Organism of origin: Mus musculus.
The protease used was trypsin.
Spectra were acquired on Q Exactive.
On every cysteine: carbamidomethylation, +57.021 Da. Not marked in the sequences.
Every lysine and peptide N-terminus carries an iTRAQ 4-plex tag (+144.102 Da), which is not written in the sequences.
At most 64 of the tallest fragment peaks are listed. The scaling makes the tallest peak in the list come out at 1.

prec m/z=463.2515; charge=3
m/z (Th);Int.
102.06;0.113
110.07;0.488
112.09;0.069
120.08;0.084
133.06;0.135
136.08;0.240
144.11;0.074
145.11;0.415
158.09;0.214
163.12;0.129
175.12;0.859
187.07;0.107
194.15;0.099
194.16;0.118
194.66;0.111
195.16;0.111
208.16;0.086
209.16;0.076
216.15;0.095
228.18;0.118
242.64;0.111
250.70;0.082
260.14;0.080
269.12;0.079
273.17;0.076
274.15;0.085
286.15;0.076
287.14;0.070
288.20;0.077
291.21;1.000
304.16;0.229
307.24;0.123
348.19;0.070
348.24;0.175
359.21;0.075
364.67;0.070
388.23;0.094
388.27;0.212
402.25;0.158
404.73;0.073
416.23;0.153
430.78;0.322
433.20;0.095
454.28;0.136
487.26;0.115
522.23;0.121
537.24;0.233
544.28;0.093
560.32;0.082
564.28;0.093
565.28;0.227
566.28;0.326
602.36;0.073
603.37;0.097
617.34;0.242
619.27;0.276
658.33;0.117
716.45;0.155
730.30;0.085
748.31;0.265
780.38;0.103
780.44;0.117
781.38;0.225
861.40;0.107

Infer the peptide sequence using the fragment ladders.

The precursor's neutral mass is 1386.733 Da, given m/z 463.2515 and charge 3+.

y ions read from the C-terminal end; the starting point is water plus a proton (19.018):
y1 175.12: +156.10 = R
y(n) 560.32: +385.20 = a gap that this step does not resolve
y(n) 617.34: +57.02 = G
From the end of the y ladder to the whole peptide (MH+): 770.40 = a gap that this step does not resolve

In the b series, reading runs from the N-terminus and begins at a proton (1.007):
b1 274.15: +273.14 = E with the terminal +144.10
b3 416.23: +142.08 = a mass that would fit A + A
b4 487.26: +71.03 = A
b5 544.28: +57.02 = G
b6 658.33: +114.05 = N

Between the cleavages of b 658.33 and y 617.34, by the precursor mass: 113.08 = L/I

These steps get as far as E{142.08}AGNLG{385.20}R, leaving the gaps open. Leu and Ile weigh the same, so both are written L.

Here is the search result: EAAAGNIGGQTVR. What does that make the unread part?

The gap of 142.08 is AA, calculated 142.074.
The gap of 385.20 is GQTV, calculated 385.196.
The peptide's calculated mass is 1386.734 Da.

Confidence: 99%
Peak labels: y1 at 175.12 | tag ion at 145.11 | y6 at 617.34 | y1-NH3 at 158.09 | b3 at 416.23 | b6 at 658.33 | b4 at 487.26 | immonium E at 102.06 | a3 at 388.23 | b5 at 544.28 | b1 at 274.15 | y5 at 560.32 | immonium R-NH3 at 112.09